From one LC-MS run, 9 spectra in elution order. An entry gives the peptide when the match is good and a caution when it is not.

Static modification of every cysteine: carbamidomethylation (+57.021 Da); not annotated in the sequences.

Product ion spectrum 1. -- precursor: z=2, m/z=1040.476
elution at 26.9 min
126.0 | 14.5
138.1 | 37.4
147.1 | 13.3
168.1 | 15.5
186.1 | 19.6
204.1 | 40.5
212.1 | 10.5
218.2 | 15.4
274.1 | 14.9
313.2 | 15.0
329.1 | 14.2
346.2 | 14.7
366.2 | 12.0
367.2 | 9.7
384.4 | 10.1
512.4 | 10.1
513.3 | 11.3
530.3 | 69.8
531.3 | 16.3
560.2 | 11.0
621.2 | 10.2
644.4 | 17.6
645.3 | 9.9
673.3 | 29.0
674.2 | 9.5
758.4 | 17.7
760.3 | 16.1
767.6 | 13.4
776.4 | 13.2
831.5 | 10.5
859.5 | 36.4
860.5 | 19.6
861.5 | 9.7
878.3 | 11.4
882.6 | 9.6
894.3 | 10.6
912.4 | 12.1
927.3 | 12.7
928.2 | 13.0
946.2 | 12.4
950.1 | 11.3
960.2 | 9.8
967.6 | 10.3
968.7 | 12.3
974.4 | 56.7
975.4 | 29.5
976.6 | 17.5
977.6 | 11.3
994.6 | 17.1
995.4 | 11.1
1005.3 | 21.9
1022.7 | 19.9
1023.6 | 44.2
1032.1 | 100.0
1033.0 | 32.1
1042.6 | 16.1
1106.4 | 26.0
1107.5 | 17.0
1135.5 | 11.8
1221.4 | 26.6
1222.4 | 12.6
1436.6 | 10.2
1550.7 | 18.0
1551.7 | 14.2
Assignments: no assignments
Leading candidate: unknown

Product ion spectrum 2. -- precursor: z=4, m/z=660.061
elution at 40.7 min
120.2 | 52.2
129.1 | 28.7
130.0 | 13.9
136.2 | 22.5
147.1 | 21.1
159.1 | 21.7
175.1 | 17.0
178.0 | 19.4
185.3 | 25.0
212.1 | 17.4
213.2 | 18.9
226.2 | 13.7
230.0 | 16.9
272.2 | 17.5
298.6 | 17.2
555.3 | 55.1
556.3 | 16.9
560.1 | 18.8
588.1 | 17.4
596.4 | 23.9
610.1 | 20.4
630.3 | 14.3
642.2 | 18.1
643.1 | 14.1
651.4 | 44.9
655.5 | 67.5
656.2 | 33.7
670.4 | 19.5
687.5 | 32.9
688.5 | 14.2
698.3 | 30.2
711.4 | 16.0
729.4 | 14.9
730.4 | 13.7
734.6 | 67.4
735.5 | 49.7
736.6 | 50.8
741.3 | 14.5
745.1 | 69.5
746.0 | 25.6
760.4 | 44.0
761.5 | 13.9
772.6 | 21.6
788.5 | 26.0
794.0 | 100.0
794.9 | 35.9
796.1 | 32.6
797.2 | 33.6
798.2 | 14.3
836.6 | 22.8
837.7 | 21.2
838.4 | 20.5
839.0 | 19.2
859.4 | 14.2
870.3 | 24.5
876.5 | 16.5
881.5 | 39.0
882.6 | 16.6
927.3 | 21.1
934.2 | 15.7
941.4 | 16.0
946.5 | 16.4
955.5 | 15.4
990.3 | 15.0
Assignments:
175.1: y1 +R
670.4: y6
630.3: y11²⁺
687.5: y12²⁺ +N
745.1: y13²⁺ +D
881.5: y15²⁺ +SW
226.2: b2 +KP
642.2: b6
729.4: b7 +S
876.5: b8 +F
711.4: b7-H2O
859.4: b8-NH3
555.3: y5 or b5
838.4: y14²⁺ or y8-NH3
655.5: precursor-H2O⁴⁺
120.2: immonium F
159.1: immonium W
Leading candidate: KPSQ[Deamidated]LSSFSWDNCDEGKDPAVIR
Reliability: 90%
Formula: C113H173N31O40S; Calculated mass: 2636.2177 Da; Explained intensity: 30%; Backbone bonds with an ion: 9 of 22; Species: Homo sapiens

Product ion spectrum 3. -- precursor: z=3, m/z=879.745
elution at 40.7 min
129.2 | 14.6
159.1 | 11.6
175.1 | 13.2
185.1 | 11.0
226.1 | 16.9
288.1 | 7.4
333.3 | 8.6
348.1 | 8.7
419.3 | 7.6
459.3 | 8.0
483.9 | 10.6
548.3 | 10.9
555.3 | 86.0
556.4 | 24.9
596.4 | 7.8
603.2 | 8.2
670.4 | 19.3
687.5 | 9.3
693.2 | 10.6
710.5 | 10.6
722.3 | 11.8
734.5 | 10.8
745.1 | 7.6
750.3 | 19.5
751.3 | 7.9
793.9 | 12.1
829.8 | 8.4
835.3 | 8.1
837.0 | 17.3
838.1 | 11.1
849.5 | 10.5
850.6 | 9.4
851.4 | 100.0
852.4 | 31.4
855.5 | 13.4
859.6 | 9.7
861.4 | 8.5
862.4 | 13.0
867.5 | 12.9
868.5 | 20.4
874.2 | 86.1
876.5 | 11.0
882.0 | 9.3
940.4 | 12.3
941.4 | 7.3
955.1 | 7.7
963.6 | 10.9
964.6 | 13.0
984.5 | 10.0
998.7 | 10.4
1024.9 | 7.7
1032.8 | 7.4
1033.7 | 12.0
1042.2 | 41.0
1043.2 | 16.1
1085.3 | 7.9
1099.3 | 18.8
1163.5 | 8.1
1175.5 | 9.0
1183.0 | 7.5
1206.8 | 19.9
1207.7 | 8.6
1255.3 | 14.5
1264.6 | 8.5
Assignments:
175.1: y1 +R
288.1: y2 +I
670.4: y6
855.5: y8 +GK
984.5: y9 +E
687.5: y12²⁺ +NCD
955.1: y16²⁺
998.7: y17²⁺ +S
1206.8: y21²⁺
1255.3: y22²⁺ +P
226.1: b2 +KP
876.5: b8
963.6: b9 +S
1264.6: b11 +WD
1175.5: b21²⁺
419.3: y8-H2O²⁺
555.3: y5 or b5
1042.2: y18²⁺ or b18²⁺
159.1: immonium W
Leading candidate: KPSQ[Deamidated]LSSFSWDNCDEGKDPAVIR
Reliability: 85%
Formula: C113H173N31O40S; Calculated mass: 2636.2177 Da; Explained intensity: 32%; Backbone bonds with an ion: 12 of 22; Species: Homo sapiens

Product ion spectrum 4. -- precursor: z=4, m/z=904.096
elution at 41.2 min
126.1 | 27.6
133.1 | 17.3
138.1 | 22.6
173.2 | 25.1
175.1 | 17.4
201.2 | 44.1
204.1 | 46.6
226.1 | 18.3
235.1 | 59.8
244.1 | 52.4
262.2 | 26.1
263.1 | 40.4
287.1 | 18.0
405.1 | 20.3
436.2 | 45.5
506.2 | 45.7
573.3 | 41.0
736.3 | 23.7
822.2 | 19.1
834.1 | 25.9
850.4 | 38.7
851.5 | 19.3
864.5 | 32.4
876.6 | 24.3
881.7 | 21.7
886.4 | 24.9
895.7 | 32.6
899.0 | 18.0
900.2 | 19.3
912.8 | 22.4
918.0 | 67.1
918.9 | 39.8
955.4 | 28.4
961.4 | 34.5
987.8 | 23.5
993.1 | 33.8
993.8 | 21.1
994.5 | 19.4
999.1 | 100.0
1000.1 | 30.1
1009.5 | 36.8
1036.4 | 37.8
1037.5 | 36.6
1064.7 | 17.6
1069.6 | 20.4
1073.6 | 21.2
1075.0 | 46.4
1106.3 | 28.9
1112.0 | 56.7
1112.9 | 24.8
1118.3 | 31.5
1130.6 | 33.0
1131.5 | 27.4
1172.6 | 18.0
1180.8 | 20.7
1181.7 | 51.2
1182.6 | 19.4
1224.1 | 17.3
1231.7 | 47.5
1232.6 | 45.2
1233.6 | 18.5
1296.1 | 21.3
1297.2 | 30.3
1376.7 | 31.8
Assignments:
175.1: y1 +R
436.2: y4 +GGF
573.3: y5 +H
287.1: y5²⁺
736.3: y6 +Y
850.4: y7 +N
1036.4: y8 +W
1073.6: y16²⁺
1130.6: y17²⁺ +N
1180.8: y18²⁺ +T
1231.7: y19²⁺ +T
1296.1: y20²⁺ +E
864.5: y20³⁺
918.0: y21³⁺ +C
1075.0: y25³⁺
262.2: b2 +TC
506.2: b4 +Q[Deamidated]D
244.1: b2-H2O
851.5: y7 13C
Leading candidate: TCQ[Deamidated]DINECETTNECREDEMCWNYHGGFR at M+1
Reliability: 55%
Other possibilities: TCQDINECETTN[Deamidated]ECREDEMCWNYHGGFR at M+1 - 15%; TCQ[Deamidated]DINECETTNECREDEMCWN[Deamidated]YHGGFR - 5%

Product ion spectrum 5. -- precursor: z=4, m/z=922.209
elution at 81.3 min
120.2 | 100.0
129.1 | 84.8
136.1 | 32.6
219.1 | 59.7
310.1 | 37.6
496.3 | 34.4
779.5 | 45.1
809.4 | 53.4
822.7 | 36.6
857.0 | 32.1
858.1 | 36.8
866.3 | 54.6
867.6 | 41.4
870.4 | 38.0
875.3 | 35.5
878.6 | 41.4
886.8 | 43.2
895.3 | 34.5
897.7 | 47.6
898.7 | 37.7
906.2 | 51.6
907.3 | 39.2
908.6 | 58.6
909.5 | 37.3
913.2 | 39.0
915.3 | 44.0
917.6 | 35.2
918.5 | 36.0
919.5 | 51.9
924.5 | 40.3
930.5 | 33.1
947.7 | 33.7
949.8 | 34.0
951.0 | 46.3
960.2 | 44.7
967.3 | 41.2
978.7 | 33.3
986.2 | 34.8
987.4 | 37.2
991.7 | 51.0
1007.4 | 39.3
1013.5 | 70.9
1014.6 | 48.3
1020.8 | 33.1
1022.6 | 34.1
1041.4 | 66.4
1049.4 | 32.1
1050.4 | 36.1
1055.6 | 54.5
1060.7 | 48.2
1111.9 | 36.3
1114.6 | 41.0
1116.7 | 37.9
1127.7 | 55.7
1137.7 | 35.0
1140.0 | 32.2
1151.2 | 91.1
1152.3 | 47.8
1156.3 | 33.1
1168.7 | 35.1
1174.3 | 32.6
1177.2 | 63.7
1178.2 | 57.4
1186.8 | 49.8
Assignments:
310.1: y2 +YK
496.3: y4 +GE
866.3: y7 +EQL
1013.5: y8 +F
1007.4: y16²⁺
129.1: y1-H2O
219.1: a2
917.6: precursor-H2O⁴⁺
120.2: immonium F
136.1: immonium Y
1014.6: y8 13C
Leading candidate: VFDEFKPLVEEPQNLIKQ[Deamidated]NCELFEQLGEYK at M+1
Reliability: 35%
Other possibilities: VFDEFKPLVEEPQNLIKQNCELFEQ[Deamidated]LGEYK at M+1 - 35%

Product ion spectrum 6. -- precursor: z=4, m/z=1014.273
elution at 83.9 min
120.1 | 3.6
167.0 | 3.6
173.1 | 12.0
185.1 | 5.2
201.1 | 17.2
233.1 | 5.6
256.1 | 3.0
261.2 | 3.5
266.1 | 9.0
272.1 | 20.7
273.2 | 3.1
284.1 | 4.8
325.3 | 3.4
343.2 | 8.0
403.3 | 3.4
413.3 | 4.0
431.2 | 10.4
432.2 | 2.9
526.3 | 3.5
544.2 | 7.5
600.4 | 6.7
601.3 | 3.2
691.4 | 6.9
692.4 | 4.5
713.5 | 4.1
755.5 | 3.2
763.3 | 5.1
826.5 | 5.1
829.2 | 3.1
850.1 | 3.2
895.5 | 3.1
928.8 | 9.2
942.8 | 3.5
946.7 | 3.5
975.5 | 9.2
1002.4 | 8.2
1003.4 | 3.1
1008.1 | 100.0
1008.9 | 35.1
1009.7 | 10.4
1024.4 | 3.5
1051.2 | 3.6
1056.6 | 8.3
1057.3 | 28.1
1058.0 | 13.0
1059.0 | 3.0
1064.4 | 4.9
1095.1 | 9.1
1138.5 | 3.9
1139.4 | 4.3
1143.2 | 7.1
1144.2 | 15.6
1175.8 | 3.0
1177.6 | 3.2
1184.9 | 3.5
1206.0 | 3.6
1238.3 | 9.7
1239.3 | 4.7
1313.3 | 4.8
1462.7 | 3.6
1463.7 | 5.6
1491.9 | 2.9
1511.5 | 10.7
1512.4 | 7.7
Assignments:
600.4: y5
1024.4: y8 +NFY
1139.4: y9 +N[Deamidated]
1064.4: y19²⁺
1184.9: y21²⁺ +LK
1313.3: y23²⁺ +EQ
1462.7: y26²⁺ +PSD
975.5: y26³⁺
1511.5: y27²⁺ +P
1057.3: y28³⁺ +F
1238.3: y33³⁺
201.1: b2 +TV
272.1: b3 +A
343.2: b4 +A
325.3: b4-H2O
755.5: b8-H2O
173.1: a2
1008.1: b19²⁺ or y27³⁺
120.1: immonium F
601.3: y5 13C
Leading candidate: TVAAPSVFIFPPSDEQLKSGTASVVCLLN[Deamidated]NFYPREAK
Reliability: 25%
Other possibilities: TVAAPSVFIFPPSDEQ[Deamidated]LKSGTASVVCLLNNFYPREAK - 10%
The peaks do not settle the modification site.

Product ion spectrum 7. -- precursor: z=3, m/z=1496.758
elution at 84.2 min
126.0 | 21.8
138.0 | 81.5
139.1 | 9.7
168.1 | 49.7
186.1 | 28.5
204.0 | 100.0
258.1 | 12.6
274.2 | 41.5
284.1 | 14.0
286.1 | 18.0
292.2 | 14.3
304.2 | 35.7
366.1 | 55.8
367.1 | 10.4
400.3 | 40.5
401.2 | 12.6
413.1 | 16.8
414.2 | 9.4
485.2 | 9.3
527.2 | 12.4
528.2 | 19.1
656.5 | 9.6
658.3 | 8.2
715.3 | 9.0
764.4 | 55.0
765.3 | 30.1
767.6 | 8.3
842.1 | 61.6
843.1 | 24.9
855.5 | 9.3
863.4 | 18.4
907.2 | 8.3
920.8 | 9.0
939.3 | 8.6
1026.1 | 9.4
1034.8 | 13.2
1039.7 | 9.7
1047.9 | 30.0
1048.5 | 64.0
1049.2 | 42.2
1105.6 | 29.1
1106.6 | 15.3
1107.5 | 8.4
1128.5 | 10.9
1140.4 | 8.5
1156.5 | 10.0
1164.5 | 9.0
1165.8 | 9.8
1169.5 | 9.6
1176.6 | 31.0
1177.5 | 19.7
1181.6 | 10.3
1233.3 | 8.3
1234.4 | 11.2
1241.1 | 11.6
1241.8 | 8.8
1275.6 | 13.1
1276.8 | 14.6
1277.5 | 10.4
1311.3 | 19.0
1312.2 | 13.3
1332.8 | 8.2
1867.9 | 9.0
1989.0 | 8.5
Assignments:
304.2: y2 +ER
284.1: y4²⁺ +FD
764.4: y6 +PT
863.4: y7 +V
1048.5: y9 +GK
1105.6: y10 +G
1176.6: y11 +A
1275.6: y12 +V
1169.5: y20²⁺
1311.3: y22²⁺ +PW
286.1: b2 +WV
400.3: b3 +N
1181.6: b10
1164.5: b10-NH3
258.1: a2
842.1: y21³⁺ or y15²⁺
765.3: y6 13C
1106.6: y10 13C
1177.5: y11 13C
Leading candidate: WVNLPEESLLRPAYVVPWQDPWEPFYVAGGKVPTFDER at M+1
Reliability: 25%
Other possibilities: WVN[Deamidated]LPEESLLRPAYVVPWQDPWEPFYVAGGKVPTFDER - 10%

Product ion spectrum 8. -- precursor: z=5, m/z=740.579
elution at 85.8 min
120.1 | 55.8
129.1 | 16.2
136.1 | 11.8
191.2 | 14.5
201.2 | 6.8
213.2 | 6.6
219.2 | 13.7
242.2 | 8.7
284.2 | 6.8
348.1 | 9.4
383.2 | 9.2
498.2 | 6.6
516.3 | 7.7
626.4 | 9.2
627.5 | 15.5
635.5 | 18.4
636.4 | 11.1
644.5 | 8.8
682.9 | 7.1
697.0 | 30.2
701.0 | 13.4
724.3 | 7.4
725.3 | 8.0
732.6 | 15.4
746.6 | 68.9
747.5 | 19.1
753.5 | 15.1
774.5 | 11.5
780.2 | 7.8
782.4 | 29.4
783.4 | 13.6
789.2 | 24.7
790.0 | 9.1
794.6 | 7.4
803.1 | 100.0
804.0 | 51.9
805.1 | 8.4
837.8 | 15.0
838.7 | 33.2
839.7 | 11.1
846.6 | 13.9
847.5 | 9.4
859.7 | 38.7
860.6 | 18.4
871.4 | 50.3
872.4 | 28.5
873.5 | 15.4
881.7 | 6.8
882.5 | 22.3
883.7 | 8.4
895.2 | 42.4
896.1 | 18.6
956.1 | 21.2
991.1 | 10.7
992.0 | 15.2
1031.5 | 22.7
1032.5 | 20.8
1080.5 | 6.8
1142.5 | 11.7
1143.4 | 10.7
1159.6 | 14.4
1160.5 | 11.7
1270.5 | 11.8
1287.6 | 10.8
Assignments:
383.2: y3 +HVK
498.2: y4 +D
627.5: y5 +E
774.5: y6 +F
871.4: y7 +P
1031.5: y8 +C
516.3: y8²⁺
1159.6: y9 +Q
1287.6: y10 +Q
644.5: y10²⁺
701.0: y11²⁺ +L
782.4: y12²⁺ +Y
882.5: y14²⁺ +AQ[Deamidated]
956.1: y15²⁺ +F
1080.5: b9
697.0: b12²⁺ +KAL
746.6: b13²⁺ +V
803.1: b14²⁺ +L
859.7: b15²⁺ +I
895.2: b16²⁺ +A
129.1: y1-H2O
1142.5: y9-NH3
1270.5: y10-NH3 or b22²⁺
120.1: immonium F
136.1: immonium Y
872.4: y7 13C
1143.4: y9-NH3 13C
1160.5: y9 13C
Leading candidate: FKDLGEENFKALVLIAFAQ[Deamidated]YLQQCPFEDHVK
Reliability: 80%
Other possibilities: FKDLGEENFKALVLIAFAQYLQQCPFEDHVK at M+1 - 10%
The extra dalton could be deamidation or an isotope peak.
Species: Homo sapiens

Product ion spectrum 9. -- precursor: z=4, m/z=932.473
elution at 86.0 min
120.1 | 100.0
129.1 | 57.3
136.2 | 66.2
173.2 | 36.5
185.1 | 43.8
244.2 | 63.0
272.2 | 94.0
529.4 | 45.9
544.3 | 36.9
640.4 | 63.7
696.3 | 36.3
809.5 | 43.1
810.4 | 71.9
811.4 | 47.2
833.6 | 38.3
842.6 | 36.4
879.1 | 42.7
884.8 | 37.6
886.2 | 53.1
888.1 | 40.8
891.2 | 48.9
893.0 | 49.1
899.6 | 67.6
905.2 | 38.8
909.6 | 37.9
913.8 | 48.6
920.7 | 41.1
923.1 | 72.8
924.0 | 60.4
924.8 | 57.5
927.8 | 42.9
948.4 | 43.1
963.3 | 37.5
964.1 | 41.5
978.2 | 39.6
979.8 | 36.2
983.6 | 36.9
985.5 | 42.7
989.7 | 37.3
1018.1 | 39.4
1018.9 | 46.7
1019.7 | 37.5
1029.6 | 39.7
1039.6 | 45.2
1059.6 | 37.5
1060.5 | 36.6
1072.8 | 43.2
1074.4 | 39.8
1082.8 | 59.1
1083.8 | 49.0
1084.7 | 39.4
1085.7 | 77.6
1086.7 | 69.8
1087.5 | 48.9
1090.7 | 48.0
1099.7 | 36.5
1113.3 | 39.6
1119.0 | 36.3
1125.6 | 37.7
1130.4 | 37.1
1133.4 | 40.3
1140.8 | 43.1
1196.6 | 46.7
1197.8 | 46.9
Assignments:
696.3: y5
1197.8: y9
964.1: y17²⁺
173.2: a2
244.2: a3
272.2: y2 or b3
120.1: immonium F
136.2: immonium Y
Leading candidate: TVAAPSVFIFPPSDEQ[Deamidated]LKSGTASVVCLLN[Deamidated]NFYPR
Reliability: 30%
Other possibilities: TVAAPSVFIFPPSDEQLKSGTASVVCLLN[Deamidated]NFYPR at M+1 - 15%; TVAAPSVFIFPPSDEQ[Deamidated]LKSGTASVVCLLNNFYPR at M+1 - 10%
The extra dalton could be deamidation or an isotope peak.

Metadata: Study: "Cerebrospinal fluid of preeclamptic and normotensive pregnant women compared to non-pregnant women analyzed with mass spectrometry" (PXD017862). Sampled organism(s): Homo sapiens. The study asks whether pregnancy-related proteins in cerebrospinal fluid are associated with preeclampsia. CSF collected at spinal anesthesia from preeclamptic women, normotensive pregnant women and non-pregnant women was compared by label-free proteomics. The proteins underwent trypsin digestion. Fragment spectra were generated by HCD and measured on Orbitrap Fusion Lumos. MS2 resolution: low (0.5 m/z tolerance).